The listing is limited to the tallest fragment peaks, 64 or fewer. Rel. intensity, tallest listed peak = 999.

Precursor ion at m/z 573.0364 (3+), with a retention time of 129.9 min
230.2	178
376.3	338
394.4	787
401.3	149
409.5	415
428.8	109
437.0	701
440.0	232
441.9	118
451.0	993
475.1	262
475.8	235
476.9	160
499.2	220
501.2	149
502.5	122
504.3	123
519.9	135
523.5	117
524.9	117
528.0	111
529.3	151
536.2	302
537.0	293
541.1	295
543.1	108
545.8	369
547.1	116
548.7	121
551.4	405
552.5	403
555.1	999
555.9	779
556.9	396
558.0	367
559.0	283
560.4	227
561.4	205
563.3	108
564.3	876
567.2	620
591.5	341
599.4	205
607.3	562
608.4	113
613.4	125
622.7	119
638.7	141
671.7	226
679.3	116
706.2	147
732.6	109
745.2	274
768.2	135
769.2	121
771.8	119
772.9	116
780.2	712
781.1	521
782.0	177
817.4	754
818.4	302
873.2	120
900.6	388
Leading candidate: (tmt)-K(tmt)VTIPLAC(cam)K(tmt)
Match confidence: 99%
Could also be: none
Explained intensity: 34%
Bond coverage: 6 of 8
Species: Rattus norvegicus
Observed mass: 1716.087 Da
Matched peaks:
b4++: 451.0
b3++: 394.4
y5: 817.4
parent-H2O+++: 567.2
y3: 607.3
y5++: 409.5
b4: 900.6
b7++: 591.5
y1: 376.3
y5 isotope: 818.4
y2: 536.2
b8++: 671.7
b5++: 499.2
b4-H2O++: 441.9
y3 isotope: 608.4

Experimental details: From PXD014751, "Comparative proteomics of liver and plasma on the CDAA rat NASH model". Organism: Rattus norvegicus. Recorded for this sample: strain: Han Wistar (RjHan:WI); time: 12 weeks on diet; diet: CDAA and CSAA animals mixed in one TMT plex. Peptides were produced with trypsin as the protease. Acquisition: CID on Orbitrap Fusion Lumos. Low-resolution MS/MS; allow 0.5 m/z on fragment masses.